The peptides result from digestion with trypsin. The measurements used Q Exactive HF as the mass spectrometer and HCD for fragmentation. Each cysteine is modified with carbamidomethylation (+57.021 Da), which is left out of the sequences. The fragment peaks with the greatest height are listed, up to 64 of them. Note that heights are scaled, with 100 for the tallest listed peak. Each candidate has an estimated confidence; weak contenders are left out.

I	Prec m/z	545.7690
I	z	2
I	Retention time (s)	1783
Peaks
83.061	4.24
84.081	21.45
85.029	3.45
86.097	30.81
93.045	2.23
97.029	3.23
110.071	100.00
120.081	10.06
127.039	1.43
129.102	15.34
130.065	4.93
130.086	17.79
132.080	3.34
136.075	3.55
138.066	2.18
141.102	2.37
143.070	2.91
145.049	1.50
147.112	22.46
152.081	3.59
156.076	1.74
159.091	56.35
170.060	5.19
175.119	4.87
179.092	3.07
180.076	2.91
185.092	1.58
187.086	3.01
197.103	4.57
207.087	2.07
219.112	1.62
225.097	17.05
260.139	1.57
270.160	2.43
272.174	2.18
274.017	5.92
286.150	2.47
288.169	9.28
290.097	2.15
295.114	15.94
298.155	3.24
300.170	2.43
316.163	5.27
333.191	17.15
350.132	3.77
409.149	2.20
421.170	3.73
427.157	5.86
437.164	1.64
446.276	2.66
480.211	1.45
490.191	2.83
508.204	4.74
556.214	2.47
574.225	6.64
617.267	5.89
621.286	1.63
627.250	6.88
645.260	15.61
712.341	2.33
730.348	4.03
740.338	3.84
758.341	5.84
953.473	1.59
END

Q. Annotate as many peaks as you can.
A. y1 147.112; y2 333.191; y3 446.276; y8 953.473; b2 225.097; b4 427.157; b5 574.225; b6 645.260; b7 758.341; y1-H2O 129.102; y1-NH3 130.086; y2-NH3 316.163; b2-H2O 207.087; b4-H2O 409.149; b5-H2O 556.214; b6-H2O 627.250; b7-H2O 740.338; a2 197.103; a6 617.267; a7 730.348; int FA 219.112; int LW-CO 272.174; int SSD 290.097; int LW 300.170; int SDF 350.132; int SDFA 421.170; int SSDF 437.164; imm K-NH3 84.081; imm L/I 86.097; imm H 110.071; imm F 120.081; imm W 159.091

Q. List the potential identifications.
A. HSSDFALWK
Est. probability: 99%
Alternative assignments: none in contention